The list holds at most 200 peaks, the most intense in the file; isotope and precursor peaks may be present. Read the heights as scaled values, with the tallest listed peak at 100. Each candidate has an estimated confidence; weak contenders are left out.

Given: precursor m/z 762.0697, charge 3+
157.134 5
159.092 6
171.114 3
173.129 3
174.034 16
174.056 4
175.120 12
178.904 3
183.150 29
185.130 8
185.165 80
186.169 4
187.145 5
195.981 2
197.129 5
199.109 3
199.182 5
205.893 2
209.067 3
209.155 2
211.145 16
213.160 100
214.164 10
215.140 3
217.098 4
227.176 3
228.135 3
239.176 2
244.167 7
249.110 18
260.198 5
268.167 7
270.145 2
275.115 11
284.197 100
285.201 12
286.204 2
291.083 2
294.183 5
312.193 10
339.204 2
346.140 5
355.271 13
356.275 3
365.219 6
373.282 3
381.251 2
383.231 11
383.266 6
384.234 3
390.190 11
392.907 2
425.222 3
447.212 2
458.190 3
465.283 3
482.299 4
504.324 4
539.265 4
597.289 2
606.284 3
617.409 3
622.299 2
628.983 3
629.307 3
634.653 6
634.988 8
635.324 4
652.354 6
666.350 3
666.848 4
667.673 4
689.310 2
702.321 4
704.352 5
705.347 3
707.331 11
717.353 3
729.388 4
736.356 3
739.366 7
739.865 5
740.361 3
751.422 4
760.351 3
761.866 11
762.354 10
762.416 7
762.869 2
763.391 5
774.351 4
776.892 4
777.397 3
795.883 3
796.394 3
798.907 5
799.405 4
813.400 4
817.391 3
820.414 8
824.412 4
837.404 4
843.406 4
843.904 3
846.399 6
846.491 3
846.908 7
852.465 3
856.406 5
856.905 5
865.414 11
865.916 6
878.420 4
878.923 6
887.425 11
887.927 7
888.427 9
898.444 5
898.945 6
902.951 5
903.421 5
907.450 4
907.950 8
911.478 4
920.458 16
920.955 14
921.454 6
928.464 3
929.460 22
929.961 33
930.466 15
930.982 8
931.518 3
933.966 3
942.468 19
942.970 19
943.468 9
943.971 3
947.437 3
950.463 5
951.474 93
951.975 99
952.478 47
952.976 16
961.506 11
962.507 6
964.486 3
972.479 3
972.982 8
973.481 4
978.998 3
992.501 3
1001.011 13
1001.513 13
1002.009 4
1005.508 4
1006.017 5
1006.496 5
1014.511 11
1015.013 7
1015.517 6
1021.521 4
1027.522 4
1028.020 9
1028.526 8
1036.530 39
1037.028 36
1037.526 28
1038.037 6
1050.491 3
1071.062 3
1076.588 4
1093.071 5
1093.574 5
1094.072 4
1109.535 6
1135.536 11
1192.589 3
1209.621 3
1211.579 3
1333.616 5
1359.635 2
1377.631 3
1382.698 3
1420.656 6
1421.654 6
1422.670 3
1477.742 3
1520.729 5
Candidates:
- VLAVPLTAVSVQDTTVLNFMK and a calcium ion in place of two protons (+37.947 Da), position not fixed by the fragments 90%
Observed mass: 2283.187 Da
Labelled peaks: 157.134: internal LA-CO | 171.114: internal AV | 183.150: internal PL-CO | 185.130: internal LA | 185.165: a2 | 186.169: a2 isotope | 187.145: internal LT-CO | 197.129: internal VP | 211.145: internal PL | 213.160: b2 | 214.164: b2 isotope | 215.140: internal LT | 228.135: internal VQ | 268.167: internal AVP | 284.197: b3 | 285.201: b3 isotope | 286.204: b3 2nd isotope | 294.183: internal PLT-H2O | 312.193: internal PLT | 355.271: a4 | 356.275: a4 isotope | 381.251: internal LAVP | 383.231: internal PLTA | 383.266: b4 | 384.234: internal PLTA isotope | 425.222: y3 | 482.299: internal PLTAV | 539.265: y4 | 652.354: y5 | 667.673: y18³⁺ | 702.321: y12-NH3²⁺ | 751.422: y6 | 760.351: y13²⁺ | 795.883: y14²⁺ | 837.404: y15-H2O²⁺ | 846.399: y15²⁺ | 846.908: y15²⁺ isotope | 852.465: y7 | 902.951: y16²⁺ | 942.468: y17-H2O²⁺ | 942.970: y17-H2O²⁺ isotope | 943.468: y17-H2O²⁺ 2nd isotope | 943.971: y17-H2O²⁺ 3rd isotope | 951.474: y17²⁺ | 951.975: y17²⁺ isotope | 952.478: y17²⁺ 2nd isotope | 952.976: y17²⁺ 3rd isotope | 992.501: y18-NH3²⁺ | 1001.011: y18²⁺ | 1001.513: y18²⁺ isotope | 1002.009: y18²⁺ 2nd isotope | 1027.522: y19-H2O²⁺ | 1028.020: y19-NH3²⁺ | 1028.526: y19-NH3²⁺ isotope | 1036.530: y19²⁺ | 1037.028: y19²⁺ isotope | 1037.526: y19²⁺ 2nd isotope | 1093.071: y20²⁺ | 1093.574: y20²⁺ isotope | 1094.072: y20²⁺ 2nd isotope | 1333.616: y11 | 1420.656: y12 | 1421.654: y12 isotope | 1422.670: y12 2nd isotope

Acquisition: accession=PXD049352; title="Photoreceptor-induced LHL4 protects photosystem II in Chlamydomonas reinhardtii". The sample was obtained from Chlamydomonas reinhardtii. Mildly lysed cells crosslinked with DMTMM, thylakoids purified and separated by BN-PAGE; LHL4 bands excised, re-crosslinked, in-gel digested; 180 min LC gradient, Orbitrap Exploris 480, stepped HCD, charge 3-8. Digestion: trypsin. Acquisition instrument: Orbitrap Exploris 480.